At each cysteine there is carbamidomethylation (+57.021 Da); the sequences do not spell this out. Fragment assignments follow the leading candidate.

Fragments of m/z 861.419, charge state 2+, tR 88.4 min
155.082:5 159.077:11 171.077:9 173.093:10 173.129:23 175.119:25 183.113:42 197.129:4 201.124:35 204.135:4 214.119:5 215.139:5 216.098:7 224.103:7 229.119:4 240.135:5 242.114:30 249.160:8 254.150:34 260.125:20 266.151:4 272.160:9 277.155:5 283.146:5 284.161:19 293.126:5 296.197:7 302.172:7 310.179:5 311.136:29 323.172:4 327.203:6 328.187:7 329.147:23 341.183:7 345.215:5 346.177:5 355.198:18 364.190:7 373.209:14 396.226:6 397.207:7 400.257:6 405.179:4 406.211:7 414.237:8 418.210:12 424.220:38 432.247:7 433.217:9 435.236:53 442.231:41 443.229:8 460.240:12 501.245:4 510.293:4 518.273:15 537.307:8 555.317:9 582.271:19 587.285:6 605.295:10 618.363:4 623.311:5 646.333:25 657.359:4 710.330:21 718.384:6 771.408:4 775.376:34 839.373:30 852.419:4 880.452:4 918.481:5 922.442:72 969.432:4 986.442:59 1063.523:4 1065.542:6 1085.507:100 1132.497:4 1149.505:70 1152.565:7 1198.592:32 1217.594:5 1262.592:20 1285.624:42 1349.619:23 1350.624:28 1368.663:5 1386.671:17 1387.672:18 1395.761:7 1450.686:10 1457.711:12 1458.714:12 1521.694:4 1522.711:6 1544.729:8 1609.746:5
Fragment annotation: no ion series assigned
Interpretation: unidentified

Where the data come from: Digest: trypsin. MS/MS acquired on Q Exactive.